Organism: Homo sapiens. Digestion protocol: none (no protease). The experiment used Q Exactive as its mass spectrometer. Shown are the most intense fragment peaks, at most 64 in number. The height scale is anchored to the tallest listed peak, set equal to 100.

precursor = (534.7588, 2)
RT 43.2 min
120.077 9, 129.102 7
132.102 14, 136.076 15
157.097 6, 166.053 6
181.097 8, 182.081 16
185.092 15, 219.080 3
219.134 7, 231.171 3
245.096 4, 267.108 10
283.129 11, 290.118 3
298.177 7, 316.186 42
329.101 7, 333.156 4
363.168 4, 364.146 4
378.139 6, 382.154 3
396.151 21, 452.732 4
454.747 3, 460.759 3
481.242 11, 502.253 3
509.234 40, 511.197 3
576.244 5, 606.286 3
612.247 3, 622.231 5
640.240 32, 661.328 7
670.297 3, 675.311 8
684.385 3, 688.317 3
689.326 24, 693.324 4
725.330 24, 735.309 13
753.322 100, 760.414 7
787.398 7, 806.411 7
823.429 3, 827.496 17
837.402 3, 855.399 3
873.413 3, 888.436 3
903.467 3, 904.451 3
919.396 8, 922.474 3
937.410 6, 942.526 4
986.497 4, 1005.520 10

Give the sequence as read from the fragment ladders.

Precursor at m/z 534.7588 and 2+, hence neutral mass 1067.503 Da.

The y ions, taken from the C-terminus, build up from water plus a proton (19.018):
y1 132.102: +113.084 = L/I
y2 219.134: +87.032 = S
y3 316.186: +97.052 = P
From the last y ion to the intact peptide (MH+): 752.32 = an open gap

The b-ion series, read from the N-terminus, with a start of 1.007 (one proton):
b2 245.096: +244.089 = possibly D + E, or M(+15.99) + P (order not shown)
b3 382.154: +137.058 = H
b4 511.197: +129.043 = E
b5 640.240: +129.043 = E
b6 753.322: +113.082 = L/I
b8 937.410: +184.088 = possibly P + S (order not shown)
The last b ion falls 113.09 short of MH+ minus water, which corresponds to L/I

Together the steps give [244.089]HEELPSL, with each open stretch written as its mass. I and L are not distinguished.

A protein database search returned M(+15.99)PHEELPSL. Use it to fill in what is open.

Gap 244.089 -> M(+15.99)P (244.088)
The whole peptide comes to 1067.496 Da, against 1067.503 measured.

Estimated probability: 99%
Interpreted peaks:
132.10 → y1 +L
219.13 → y2 +S
316.19 → y3 +P
245.10 → b2 +M(+15.99)P
382.15 → b3 +H
511.20 → b4 +E
640.24 → b5 +E
753.32 → b6 +L
937.41 → b8 +PS
298.18 → y3-18
806.41 → y7-18
181.10 → b2-64
364.15 → b3-18
576.24 → b5-64
622.23 → b5-18
689.33 → b6-64
735.31 → b6-18
873.41 → b8-64
919.40 → b8-18
612.25 → a5
725.33 → a6
157.10 → int(PS-28)
185.09 → int(PS)
267.11 → int(HE)
378.14 → int(HEE-18)
396.15 → int(HEE)
509.23 → int(HEEL)
606.29 → int(PHEEL)